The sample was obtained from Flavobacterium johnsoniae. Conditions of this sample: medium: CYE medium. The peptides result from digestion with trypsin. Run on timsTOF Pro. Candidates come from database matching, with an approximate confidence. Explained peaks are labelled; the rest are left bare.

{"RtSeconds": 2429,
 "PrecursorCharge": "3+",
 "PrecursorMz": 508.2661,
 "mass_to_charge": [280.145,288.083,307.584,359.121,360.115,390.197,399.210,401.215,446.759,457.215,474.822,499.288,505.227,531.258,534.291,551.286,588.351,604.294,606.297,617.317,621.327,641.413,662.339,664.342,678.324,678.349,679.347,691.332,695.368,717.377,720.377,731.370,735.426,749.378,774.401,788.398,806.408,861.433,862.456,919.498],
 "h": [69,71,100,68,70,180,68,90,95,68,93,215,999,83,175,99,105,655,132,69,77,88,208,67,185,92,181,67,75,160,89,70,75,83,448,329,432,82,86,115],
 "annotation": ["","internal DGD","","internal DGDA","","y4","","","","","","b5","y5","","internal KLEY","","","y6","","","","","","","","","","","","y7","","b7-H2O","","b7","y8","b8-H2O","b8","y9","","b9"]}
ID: GAKLEYSGLVDGDAK
Reliability: confident
Competing matches: -
Mods: none
Mass error: +5.9 ppm
Bonds covered: 7 of 14
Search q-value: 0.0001
Source protein: Outer membrane protein beta-barrel domain-containing protein (Fjoh_2314, A5FHH3)
Location: 86-100
Species: Flavobacterium johnsoniae